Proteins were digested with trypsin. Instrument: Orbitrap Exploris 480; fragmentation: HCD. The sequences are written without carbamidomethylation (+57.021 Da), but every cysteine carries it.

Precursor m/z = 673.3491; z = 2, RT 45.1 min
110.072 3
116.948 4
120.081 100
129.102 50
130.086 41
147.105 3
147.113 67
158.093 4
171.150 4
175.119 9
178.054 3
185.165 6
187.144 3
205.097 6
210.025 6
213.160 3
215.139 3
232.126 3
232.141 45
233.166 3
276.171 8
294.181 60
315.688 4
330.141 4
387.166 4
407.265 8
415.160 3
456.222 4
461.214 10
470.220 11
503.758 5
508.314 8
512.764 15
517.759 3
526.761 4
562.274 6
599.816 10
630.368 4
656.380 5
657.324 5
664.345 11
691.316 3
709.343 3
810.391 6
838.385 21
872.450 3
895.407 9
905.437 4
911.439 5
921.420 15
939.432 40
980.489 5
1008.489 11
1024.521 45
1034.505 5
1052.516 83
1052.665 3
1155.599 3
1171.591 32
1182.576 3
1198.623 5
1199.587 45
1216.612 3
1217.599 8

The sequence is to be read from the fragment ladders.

With m/z 673.3491 and charge 2+, the precursor has a neutral mass of 1344.684 Da.

The y ions, taken from the C-terminus, build up from water plus a proton (19.018):
y1 147.113: +128.095 = K
y2 294.181: +147.068 = F
y3 407.265: +113.084 = L/I
y4 508.314: +101.049 = T
y? 1198.623: +690.309 = an unread stretch
Delta mass, final y ion to intact peptide (MH+): 147.07 = F

Series: b; read from: N-terminus; start: a proton (1.007):
b2 205.097: +204.090 = a gap that fits F + G (order open)
b? 562.274: +357.177 = an unread stretch
b? 709.343: +147.069 = F
b? 838.385: +129.042 = E
b? 939.432: +101.047 = T
b? 1052.516: +113.084 = L/I
b? 1199.587: +147.071 = F
What is left from the last b ion to MH+ less water: 128.09 = K

From b 205.097, y 1198.623 and the neutral mass: 57.02 = G

Reading, N- to C-terminus: FG<gap 357.177>FETLFK (unresolved stretches are given as masses). L = Leu or Ile.

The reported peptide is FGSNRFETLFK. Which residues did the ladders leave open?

The gap of 357.177 is SNR, calculated 357.176.
Whole peptide: calculated 1344.683 Da, measured 1344.684.

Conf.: very strong, 99%
Fragment ions: 120.081: Imm-F; 1052.516: b(9); 147.113: y(1); 294.181: y(2); 129.102: y(1)-H2O; 1024.521: a(9); 1199.587: b(10); 130.086: y(1)-NH3; 939.432: b(8); 1171.591: a(10); 838.385: b(7); 921.420: b(8)-H2O; 470.220: b(8)++; 664.345: precursor-H2O++; 461.214: b(8)-H2O++; 599.816: y(10)++; 276.171: y(2)-H2O; 407.265: y(3); 508.314: y(4); 810.391: a(7); 205.097: b(2); 562.274: b(5); 911.439: a(8); 1034.505: b(9)-H2O; 1198.623: y(10); 526.761: b(9)++; 215.139: int TL; 517.759: b(9)-H2O++; 709.343: b(6); 187.144: int TL-CO